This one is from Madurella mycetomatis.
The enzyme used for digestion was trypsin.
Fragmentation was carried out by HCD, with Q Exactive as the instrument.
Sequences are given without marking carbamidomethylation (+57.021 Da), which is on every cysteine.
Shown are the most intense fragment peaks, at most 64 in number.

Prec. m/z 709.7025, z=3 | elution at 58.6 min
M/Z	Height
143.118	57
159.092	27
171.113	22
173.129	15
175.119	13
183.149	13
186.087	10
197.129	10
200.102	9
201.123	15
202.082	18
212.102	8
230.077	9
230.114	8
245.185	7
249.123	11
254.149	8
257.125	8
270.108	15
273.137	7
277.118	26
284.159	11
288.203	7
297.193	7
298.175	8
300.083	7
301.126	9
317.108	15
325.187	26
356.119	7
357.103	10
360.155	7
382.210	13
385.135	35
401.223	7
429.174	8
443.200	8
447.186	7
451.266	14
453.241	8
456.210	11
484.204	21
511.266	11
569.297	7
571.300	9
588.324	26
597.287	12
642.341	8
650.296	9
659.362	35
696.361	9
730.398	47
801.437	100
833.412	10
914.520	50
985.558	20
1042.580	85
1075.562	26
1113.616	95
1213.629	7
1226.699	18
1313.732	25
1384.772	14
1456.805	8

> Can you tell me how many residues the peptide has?
Its length is 22 residues.

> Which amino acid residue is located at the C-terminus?
The residue is arginine (R).

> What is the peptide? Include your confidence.
- GISNDGQAASIAGAIAAAHYIR	99%

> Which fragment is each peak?
ion	m/z
a2	143.118
b2	171.113
int IS-28	173.129
y1	175.119
int GQ	186.087
int QA	200.102
int IS	201.123
int SN	202.082
int AAS-18	212.102
int ND	230.077
int AAS	230.114
int GQA	257.125
y2	288.203
int SND	317.108
y7^2+	401.223
int AAHY	443.200
y3	451.266
y4-17	571.300
y4	588.324
y5-17	642.341
y5	659.362
y6	730.398
y7	801.437
y8	914.520
y9	985.558
y10	1042.580
y11	1113.616
y12	1226.699
y13	1313.732
y14	1384.772

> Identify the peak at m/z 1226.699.
The peak at m/z 1226.699 comes from y12, that is, the last 12 residues (IAGAIAAAHYIR), charge 1+.

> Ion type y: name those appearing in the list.
y1, y2, y3, y4, y5, y6, y7, y8, y9, y10, y11, y12, y13 and y14.

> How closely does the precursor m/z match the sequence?
Since the calculated m/z is 709.7029, the error works out to -0.6 ppm.

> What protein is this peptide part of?
Fructose-bisphosphate aldolase (MMYC01_201349, G0Z837), residues 75 to 96.